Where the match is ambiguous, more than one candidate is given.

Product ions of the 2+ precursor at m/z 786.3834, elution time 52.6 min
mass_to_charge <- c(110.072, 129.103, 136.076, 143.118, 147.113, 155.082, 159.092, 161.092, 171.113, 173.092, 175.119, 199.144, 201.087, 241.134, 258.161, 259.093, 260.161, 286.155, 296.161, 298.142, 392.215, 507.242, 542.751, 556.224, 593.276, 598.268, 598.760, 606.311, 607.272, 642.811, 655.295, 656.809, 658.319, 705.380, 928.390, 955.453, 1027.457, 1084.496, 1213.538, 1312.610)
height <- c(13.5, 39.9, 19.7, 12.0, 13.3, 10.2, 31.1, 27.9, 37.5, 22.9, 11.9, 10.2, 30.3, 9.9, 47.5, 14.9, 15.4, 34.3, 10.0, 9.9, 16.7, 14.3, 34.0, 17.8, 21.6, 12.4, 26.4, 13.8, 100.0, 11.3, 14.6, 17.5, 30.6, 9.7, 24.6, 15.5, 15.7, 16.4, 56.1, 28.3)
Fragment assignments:
| m/z | ion |
|---|---|
| 161.092 | y2 |
| 260.161 | y3 |
| 286.155 | b2 |
| 658.319 | b5 |
| 955.453 | b8 |
| 1084.496 | b9 |
| 542.751 | b9(2+) |
| 1213.538 | b10 |
| 607.272 | b10(2+) |
| 1312.610 | b11 |
| 656.809 | b11(2+) |
| 598.268 | b10-18(2+) |
| 598.760 | b10-17(2+) |
| 258.161 | a2 |
| 143.118 | internal VA-28 |
| 171.113 | internal VA |
| 199.144 | internal VV |
| 259.093 | internal EE |
| 298.142 | internal EPA |
| 556.224 | internal PAEEE |
| 655.295 | internal PAEEEV |
| 159.092 | imm W |
Leading candidate: WVDKEPAEEEVVAA
Assignment confidence: 0.99
Calculated monoisotopic mass: 1570.7515 Da
Matched intensity: 66%
Bonds covered: 7 of 13
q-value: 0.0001
Source protein: 4-hydroxy-3-methylbut-2-en-1-yl diphosphate synthase (ferredoxin), chloroplastic (HDS, D7FRY5)
Location: 682-695
Taxon: Ectocarpus siliculosus
Residues the ladder does not order: W1-V2, D3-E5, P6-E8
Likely also present: EALM[Oxidation]TTVHAM[Oxidation]TATQMVVDGTSK, charge 3, m/z 785.37; its peaks: y1 147.113, b2 201.087, y4 392.215, y5 507.242, y6 606.311, y7 705.380

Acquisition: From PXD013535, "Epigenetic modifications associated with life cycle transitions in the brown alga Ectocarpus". Sample: Ectocarpus siliculosus. Histones acid-extracted from isolated nuclei, TCA-precipitated, separated on 14% SDS-PAGE; bands excised and digested with trypsin/LysC (or chymotrypsin, ArgC, elastase); nanoLC-MS/MS on Q Exactive HF-X or TripleTOF 6600, Mascot search. Experimental condition: strain: Ec32; material: histones from isolated nuclei; extract: acid-extracted histones, SDS-PAGE gel band, protease digest. Proteins were cut into peptides with trypsin. Instrument: Q Exactive HF-X, HCD.